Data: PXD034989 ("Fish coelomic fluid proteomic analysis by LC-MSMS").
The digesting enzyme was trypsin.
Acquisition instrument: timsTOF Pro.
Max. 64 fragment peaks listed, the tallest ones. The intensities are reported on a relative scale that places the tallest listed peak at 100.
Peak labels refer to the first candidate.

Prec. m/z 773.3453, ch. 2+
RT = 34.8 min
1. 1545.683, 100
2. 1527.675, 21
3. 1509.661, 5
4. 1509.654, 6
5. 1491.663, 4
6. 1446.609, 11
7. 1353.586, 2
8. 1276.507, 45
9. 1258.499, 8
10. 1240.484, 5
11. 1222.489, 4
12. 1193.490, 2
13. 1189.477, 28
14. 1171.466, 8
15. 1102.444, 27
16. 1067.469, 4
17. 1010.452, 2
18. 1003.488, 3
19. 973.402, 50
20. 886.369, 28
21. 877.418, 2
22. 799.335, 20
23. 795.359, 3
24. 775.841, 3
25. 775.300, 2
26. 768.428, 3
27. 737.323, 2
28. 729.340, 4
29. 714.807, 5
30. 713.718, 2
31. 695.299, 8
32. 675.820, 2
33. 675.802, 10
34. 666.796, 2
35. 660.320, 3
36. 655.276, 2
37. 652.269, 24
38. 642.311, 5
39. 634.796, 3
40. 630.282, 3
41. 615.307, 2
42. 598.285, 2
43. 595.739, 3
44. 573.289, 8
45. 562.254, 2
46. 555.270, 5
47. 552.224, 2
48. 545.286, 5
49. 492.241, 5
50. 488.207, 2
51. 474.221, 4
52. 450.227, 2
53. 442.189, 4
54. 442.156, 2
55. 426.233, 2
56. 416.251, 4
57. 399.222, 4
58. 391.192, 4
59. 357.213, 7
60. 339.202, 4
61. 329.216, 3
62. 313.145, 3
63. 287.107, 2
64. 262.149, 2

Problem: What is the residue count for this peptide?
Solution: A total of 14 residues.

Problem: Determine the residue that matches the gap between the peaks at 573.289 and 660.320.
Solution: The separation is 87.031, consistent with serine (S) at residue mass 87.032.

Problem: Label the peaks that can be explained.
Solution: 262.149 (y2); 329.216 (a4); 339.202 (b4-18); 357.213 (b4); 391.192 (y3); 426.233 (b5-18); 492.241 (y4); 555.270 (b6-18); 573.289 (b6); 642.311 (b7-18); 652.269 (y5); 660.320 (b7); 695.299 (y12^2+); 714.807 (y13-18^2+); 729.340 (b8-18); 799.335 (y6); 886.369 (y7); 973.402 (y8); 1102.444 (y9); 1171.466 (y10-18); 1189.477 (y10); 1258.499 (y11-18); 1276.507 (y11); 1446.609 (y13); 1545.683 (precursor)

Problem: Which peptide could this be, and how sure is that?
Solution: VGISSESSFC[Carbamidomethyl]TESR (0.99)